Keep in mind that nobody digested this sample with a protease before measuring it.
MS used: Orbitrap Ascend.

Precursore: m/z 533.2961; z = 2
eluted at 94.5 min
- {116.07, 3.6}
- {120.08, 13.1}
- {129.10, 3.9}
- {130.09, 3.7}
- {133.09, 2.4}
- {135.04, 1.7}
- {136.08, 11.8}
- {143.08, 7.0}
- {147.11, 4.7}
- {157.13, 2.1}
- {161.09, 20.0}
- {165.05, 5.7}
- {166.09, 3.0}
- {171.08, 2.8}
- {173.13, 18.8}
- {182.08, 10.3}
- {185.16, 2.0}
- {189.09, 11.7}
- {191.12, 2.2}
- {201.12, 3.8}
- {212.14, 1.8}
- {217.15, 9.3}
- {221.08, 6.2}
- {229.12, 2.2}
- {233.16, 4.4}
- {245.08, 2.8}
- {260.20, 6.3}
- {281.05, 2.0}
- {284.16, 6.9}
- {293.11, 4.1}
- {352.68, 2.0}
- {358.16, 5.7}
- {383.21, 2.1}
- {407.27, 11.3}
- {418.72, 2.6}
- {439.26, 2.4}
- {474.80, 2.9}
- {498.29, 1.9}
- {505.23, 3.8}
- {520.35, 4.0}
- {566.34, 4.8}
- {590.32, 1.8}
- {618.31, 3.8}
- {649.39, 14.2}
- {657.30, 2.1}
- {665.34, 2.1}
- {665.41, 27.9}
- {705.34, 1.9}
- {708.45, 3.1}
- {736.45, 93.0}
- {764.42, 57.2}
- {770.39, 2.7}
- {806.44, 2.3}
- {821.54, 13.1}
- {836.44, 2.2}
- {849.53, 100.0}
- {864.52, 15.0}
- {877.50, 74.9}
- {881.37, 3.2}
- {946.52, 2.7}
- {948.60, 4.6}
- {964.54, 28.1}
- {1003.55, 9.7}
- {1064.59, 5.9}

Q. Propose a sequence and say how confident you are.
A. TSLDEIFLK
Assignment confidence: firm
Alternatives: none in contention

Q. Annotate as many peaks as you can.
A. imm(F) = 120.08, y1-H2O = 129.10, y1-NH3 = 130.09, y1 = 147.11, a2 = 161.09, b2-H2O = 171.08, b2 = 189.09, y2 = 260.20, b3-H2O = 284.16, LDE internal = 358.16, y3 = 407.27, y7^2 = 439.26, DEIF internal = 505.23, y4 = 520.35, y5 = 649.39, y6 = 764.42, y7 = 877.50, y8-H2O = 946.52, y8 = 964.54

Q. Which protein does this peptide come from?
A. Cytosolic phospholipase A2 zeta (PLA2G4F, Q68DD2), residues 566 to 574.

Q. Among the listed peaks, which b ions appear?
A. b2.

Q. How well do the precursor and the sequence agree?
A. m/z (calc) = 533.2950; error = +2.1 ppm.